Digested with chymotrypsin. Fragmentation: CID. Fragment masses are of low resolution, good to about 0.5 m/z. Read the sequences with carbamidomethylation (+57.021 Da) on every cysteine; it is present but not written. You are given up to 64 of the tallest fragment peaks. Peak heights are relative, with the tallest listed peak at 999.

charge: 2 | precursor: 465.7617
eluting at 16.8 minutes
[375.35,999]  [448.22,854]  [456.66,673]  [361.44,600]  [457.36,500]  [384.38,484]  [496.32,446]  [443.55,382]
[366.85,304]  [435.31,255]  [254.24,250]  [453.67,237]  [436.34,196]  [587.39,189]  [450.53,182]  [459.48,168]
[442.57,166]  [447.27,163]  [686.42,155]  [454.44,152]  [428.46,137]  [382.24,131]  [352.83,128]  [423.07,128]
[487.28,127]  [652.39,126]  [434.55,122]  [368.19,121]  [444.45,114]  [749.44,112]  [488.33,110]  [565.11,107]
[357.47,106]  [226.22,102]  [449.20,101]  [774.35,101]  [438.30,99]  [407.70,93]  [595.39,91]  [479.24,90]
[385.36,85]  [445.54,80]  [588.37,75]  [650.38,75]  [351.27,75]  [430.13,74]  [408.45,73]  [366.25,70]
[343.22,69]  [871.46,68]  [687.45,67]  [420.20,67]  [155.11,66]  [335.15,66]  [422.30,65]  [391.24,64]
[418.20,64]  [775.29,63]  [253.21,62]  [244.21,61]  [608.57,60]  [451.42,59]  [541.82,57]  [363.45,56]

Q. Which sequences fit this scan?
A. RPNKPGVY (0.99)

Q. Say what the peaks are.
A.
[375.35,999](b7(2+))  [448.22,854](?)  [456.66,673](precursor-H2O(2+))  [361.44,600](?)  [457.36,500](?)  [384.38,484](?)  [496.32,446](b4)  [443.55,382](?)
[366.85,304](?)  [435.31,255](y4)  [254.24,250](b2)  [453.67,237](?)  [436.34,196](?)  [587.39,189](?)  [450.53,182](?)  [459.48,168](?)
[442.57,166](?)  [447.27,163](?)  [686.42,155](?)  [454.44,152](?)  [428.46,137](?)  [382.24,131](?)  [352.83,128](?)  [423.07,128](?)
[487.28,127](?)  [652.39,126](?)  [434.55,122](?)  [368.19,121](b3)  [444.45,114](?)  [749.44,112](b7)  [488.33,110](?)  [565.11,107](?)
[357.47,106](?)  [226.22,102](a2)  [449.20,101](?)  [774.35,101](y7)  [438.30,99](?)  [407.70,93](?)  [595.39,91](?)  [479.24,90](b4-NH3)
[385.36,85](?)  [445.54,80](?)  [588.37,75](?)  [650.38,75](b6)  [351.27,75](b3-NH3)  [430.13,74](?)  [408.45,73](?)  [366.25,70](?)
[343.22,69](?)  [871.46,68](?)  [687.45,67](?)  [420.20,67](?)  [155.11,66](?)  [335.15,66](?)  [422.30,65](?)  [391.24,64](?)
[418.20,64](?)  [775.29,63](y7 isotope)  [253.21,62](?)  [244.21,61](?)  [608.57,60](?)  [451.42,59](?)  [541.82,57](?)  [363.45,56](?)